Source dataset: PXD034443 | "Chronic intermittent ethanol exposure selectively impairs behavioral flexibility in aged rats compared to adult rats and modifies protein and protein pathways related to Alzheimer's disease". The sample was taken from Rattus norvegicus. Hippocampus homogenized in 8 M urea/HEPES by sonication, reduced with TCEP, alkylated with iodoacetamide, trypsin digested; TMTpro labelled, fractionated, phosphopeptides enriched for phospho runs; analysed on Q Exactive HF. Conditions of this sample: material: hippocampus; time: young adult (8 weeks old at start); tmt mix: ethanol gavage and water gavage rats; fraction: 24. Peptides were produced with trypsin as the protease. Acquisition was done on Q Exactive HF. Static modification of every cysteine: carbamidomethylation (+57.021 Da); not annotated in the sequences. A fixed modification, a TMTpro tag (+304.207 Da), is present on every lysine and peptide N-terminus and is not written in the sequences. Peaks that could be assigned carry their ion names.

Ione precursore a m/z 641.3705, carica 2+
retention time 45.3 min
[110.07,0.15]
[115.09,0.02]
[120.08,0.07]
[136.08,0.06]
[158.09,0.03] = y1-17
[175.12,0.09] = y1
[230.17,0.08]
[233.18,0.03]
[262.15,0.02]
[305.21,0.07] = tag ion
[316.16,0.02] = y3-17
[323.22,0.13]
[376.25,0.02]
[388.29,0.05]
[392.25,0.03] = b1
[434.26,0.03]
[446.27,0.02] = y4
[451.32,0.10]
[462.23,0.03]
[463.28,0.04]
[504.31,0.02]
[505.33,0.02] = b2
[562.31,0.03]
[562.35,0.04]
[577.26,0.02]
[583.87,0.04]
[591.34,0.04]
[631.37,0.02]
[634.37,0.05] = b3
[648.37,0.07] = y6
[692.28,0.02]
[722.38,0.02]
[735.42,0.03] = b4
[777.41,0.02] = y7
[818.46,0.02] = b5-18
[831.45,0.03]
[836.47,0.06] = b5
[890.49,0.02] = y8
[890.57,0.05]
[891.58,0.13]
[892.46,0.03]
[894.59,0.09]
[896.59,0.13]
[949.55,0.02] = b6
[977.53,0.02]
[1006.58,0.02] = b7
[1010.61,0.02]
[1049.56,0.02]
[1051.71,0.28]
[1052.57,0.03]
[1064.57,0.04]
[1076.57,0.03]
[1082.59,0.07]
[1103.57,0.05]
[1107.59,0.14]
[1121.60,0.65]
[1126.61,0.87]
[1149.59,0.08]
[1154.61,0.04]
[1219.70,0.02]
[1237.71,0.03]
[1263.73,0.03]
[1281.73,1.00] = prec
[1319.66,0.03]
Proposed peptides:
1. SIETTLGTR, probability 90%
Molecular formula: C48[13C]7H97N13[15N]2O19
Monoisotopic mass: 1280.7261 Da
Intensity explained: 29%
Species: Rattus norvegicus
Measured neutral mass: 1280.726 Da
Order not fixed by the main ion series: none